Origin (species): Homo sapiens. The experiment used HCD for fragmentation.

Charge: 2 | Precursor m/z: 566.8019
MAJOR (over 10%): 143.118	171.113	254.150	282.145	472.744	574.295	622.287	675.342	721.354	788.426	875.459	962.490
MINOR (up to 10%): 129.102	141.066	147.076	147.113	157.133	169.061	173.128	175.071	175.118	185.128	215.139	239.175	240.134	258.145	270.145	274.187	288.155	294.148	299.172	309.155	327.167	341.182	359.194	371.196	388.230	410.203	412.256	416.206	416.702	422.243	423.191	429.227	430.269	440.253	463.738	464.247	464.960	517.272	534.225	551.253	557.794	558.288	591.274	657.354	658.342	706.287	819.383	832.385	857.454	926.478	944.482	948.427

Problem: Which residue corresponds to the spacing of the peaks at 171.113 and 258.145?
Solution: The match is serine (S): gap 87.032, residue mass 87.032.

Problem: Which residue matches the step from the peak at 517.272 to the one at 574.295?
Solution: Gap: 57.023 | Match: glycine (G) | Residue mass: 57.021

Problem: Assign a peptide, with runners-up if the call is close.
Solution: AVSSLTGENVR
Assignment confidence: confident

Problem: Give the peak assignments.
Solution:
175.118 → y1
274.187 → y2
388.230 → y3
517.272 → y4
574.295 → y5
675.342 → y6
788.426 → y7
875.459 → y8
962.490 → y9
171.113 → b2
258.145 → b3
857.454 → y8-H2O
429.227 → y8-H2O^2
944.482 → y9-H2O
472.744 → y9-H2O^2
240.134 → b3-H2O
327.167 → b4-H2O
440.253 → b5-H2O
143.118 → a2
557.794 → precursor-H2O^2
558.288 → precursor-NH3^2
147.076 → internal-SS-CO
175.071 → internal-SS
215.139 → internal-LT
270.145 → internal-SSL-H2O
288.155 → internal-SSL
359.194 → internal-SLTG

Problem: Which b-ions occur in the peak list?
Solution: b2 and b3.